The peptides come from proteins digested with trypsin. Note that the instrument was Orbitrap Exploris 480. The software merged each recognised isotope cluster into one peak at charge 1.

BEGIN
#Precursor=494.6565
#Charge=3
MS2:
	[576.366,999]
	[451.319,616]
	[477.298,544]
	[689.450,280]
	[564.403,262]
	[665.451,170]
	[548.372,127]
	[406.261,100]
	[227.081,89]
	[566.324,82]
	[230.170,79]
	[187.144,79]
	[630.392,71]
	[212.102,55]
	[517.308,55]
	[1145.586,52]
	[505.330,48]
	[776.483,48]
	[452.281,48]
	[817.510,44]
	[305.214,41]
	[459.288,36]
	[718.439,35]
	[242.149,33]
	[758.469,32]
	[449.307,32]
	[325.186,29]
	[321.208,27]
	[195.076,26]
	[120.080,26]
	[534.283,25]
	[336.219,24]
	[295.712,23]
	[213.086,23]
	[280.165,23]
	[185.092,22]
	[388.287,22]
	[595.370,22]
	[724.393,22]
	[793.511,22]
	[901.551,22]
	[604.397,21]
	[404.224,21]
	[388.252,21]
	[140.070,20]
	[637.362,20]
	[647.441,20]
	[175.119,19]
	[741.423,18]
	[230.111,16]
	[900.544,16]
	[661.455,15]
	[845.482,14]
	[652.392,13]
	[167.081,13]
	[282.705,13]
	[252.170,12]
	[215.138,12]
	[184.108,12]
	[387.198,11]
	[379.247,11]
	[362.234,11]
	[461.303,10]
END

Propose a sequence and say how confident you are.
[TMTpro]-TAVLQTLK[TMTpro] (99%)

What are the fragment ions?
{"451.319": "y1", "564.403": "y2", "282.705": "y2++", "665.451": "y3", "793.511": "y4", "406.261": "b1", "477.298": "b2", "576.366": "b3", "689.450": "b4", "817.510": "b5", "647.441": "y3-H2O", "776.483": "y4-NH3", "388.252": "y4-H2O++", "459.288": "b2-H2O", "900.544": "b6-H2O", "449.307": "a2", "548.372": "a3", "661.455": "a4", "187.144": "internal TL-CO", "212.102": "internal QT-H2O", "215.138": "internal TL", "230.111": "internal QT", "242.149": "internal LQ", "305.214": "intact tag"}

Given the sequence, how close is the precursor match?
With a calculated m/z of 494.6564, the error comes to +0.2 ppm.